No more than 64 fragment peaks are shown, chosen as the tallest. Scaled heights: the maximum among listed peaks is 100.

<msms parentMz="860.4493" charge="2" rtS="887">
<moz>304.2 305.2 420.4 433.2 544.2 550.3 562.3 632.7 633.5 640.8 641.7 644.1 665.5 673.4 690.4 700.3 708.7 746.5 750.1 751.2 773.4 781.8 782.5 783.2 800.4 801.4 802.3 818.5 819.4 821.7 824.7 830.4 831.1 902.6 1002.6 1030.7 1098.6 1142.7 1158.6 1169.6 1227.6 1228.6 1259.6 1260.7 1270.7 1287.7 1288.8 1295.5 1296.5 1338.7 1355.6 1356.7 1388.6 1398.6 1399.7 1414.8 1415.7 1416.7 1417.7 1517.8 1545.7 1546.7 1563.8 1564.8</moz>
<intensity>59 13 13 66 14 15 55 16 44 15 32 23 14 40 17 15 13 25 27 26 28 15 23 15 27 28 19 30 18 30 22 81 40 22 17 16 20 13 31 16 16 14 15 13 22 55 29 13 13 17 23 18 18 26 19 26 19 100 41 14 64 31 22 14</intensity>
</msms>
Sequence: (+304.21)-QEALRQQEEER
Chance of being right: 99%
PTMs: an iTRAQ 8-plex tag on the N-terminus; Monoisotopic mass: 1718.8854 Da; Precursor mass error: -0.8 ppm; Explained intensity: 51%; Cleavages seen: 8 of 10; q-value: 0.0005; Neutral mass: 1718.884 Da
Assigned peaks:
- 1416.7: b9+
- 433.2: y3+ or b1+
- 1545.7: b10+
- 304.2: y2+
- 1287.7: y10+
- 562.3: y4+ or b2+
- 633.5: b3+
- 1417.7: b9+ isotope
- 1546.7: b10+ isotope
- 1158.6: y9+
- 818.5: y6+
- 1288.8: y10+ isotope
- 801.4: y6-NH3+
- 773.4: b10++
- 800.4: y6-H2O+
- 746.5: b4+
- 902.6: b5+
- 1270.7: b8-NH3+
- 802.3: y6-NH3+ isotope
- 819.4: y6+ isotope
- 690.4: y5+
- 1002.6: a6+
- 1030.7: b6+
- 1517.8: a10+

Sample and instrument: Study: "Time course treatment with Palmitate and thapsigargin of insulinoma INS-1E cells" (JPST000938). In terms of species, the sample is from Rattus rattus. Conditions of this sample: material: INS-1E insulinoma cells; strain: INS-1E. Proteins were proteolysed with trypsin. Mass spectrometer LTQ Orbitrap Velos, fragmentation CID. MS2 resolution: low (0.5 m/z tolerance).